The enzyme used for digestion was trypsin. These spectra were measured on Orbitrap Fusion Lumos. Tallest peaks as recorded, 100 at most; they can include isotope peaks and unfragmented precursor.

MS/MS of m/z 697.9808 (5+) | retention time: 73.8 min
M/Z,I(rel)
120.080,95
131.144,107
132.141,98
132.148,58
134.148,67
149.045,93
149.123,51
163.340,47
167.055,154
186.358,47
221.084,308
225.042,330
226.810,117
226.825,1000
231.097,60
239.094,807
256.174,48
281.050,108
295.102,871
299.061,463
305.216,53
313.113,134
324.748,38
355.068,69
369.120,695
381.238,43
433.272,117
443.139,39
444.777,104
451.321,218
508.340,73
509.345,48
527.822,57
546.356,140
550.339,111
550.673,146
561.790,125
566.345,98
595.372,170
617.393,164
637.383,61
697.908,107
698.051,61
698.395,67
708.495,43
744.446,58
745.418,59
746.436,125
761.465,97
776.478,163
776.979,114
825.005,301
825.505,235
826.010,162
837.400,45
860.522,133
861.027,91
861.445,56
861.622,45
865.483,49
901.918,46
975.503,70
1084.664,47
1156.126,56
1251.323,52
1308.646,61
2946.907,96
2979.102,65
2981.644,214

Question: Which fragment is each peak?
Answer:
* 120.080 = Imm-F
* 131.144 = reporter
* 132.141 = reporter
* 132.148 = reporter
* 134.148 = reporter
* 305.216 = tag ion
* 433.272 = b1
* 444.777 = y6++
* 451.321 = y1
* 508.340 = y2
* 509.345 = y2 M+1
* 546.356 = b2
* 550.339 = y13+++
* 550.673 = y13+++ M+1
* 595.372 = y3
* 617.393 = b3
* 746.436 = b4
* 776.478 = y12++
* 776.979 = y12++ M+1
* 825.005 = y13++
* 825.505 = y13++ M+1
* 826.010 = y13++ M+2
* 860.522 = y14++
* 861.027 = y14++ M+1
* 975.503 = b6
* 1084.664 = y8
* 1308.646 = b9

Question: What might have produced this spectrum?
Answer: [TMTpro]-QLAEDNFGETEEVAPPTLRPVPPVSGK[TMTpro]
Reliability: 99%
Close rivals: none

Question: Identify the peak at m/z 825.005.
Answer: At m/z 825.005 the ion is y13++, which denotes the last 13 residues (PPTLRPVPPVSGK), charge 2+.

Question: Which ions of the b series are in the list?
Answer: b1, b2, b3, b4, b6 and b9.

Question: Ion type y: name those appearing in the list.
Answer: y1, y2, y3, y6, y8, y12, y13 and y14.